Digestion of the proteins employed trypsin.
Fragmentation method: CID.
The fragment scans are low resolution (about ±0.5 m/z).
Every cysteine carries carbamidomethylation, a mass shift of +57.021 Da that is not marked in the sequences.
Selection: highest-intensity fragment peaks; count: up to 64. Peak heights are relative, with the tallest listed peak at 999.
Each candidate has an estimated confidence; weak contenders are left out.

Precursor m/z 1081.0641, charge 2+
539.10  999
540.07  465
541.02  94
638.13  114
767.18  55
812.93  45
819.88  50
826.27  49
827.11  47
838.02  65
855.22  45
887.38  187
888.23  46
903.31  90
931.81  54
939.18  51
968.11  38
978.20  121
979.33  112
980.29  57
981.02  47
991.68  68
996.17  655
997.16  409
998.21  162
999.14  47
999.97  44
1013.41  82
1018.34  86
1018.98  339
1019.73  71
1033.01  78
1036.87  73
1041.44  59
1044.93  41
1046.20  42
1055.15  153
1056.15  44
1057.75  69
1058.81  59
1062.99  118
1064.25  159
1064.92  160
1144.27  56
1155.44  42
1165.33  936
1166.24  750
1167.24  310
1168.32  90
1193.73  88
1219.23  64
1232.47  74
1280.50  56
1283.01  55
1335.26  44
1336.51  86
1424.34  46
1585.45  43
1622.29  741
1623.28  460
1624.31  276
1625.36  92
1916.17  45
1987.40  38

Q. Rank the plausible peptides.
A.
1. AVEYLYSGIPETAEVPPVAR, almost certain, 99%

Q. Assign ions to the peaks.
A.
539.10	y5
638.13	y6
767.18	y7
939.18	y9
1165.33	y11
1585.45	y15
826.27	b7
996.17	b9
978.20	b9-H2O
855.22	a8
540.07	y5 isotope
997.16	b9 isotope
1166.24	y11 isotope

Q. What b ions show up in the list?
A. b7 and b9.

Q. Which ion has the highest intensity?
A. The peak at m/z 539.10 is y5: the last 5 residues (PPVAR), charge 1+.